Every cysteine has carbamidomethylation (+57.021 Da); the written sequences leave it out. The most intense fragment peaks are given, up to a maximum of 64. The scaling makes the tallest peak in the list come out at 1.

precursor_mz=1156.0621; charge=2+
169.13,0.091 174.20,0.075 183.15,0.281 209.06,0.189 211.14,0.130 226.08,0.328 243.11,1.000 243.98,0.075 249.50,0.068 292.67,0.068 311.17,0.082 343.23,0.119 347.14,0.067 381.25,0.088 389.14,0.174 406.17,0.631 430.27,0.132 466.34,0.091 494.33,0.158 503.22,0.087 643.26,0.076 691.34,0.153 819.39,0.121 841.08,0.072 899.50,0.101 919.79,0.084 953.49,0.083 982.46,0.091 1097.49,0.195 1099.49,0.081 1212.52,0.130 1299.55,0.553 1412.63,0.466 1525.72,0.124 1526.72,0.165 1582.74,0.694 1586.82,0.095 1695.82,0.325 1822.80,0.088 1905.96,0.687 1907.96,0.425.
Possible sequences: {"NQYPILGLLSDDYQCTSPVK": "very high, 99%"}
Elemental formula: C102H159N25O34S; Calculated monoisotopic mass: 2310.1202 Da; Explained intensity: 80%; Bonds covered: 15 of 19; Protein's organism: Sparus aurata; Residues the ladder does not order: N1-Q2, C15-T16, P18-K20
Ion assignments:
| m/z | ion |
|---|---|
| 183.15 | int. PI-CO |
| 211.14 | int. PI |
| 226.08 | b2-NH3+ |
| 243.11 | b2+ |
| 343.23 | y3+ |
| 381.25 | int. PILG |
| 389.14 | b3-NH3+ |
| 406.17 | b3+ |
| 430.27 | y4+ |
| 494.33 | int. PILGL |
| 503.22 | b4+ |
| 691.34 | y6+ |
| 819.39 | y7+ |
| 899.50 | b8+ |
| 953.49 | y17++ |
| 982.46 | y8+ |
| 1097.49 | y9+ |
| 1212.52 | y10+ |
| 1299.55 | y11+ |
| 1412.63 | y12+ |
| 1525.72 | y13+ |
| 1526.72 | y13+ M+1 |
| 1582.74 | y14+ |
| 1695.82 | y15+ |
| 1905.96 | y17+ |

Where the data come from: The sample material stems from Sparus aurata. The enzyme used for digestion was trypsin. Mass spectrometer used: Q Exactive.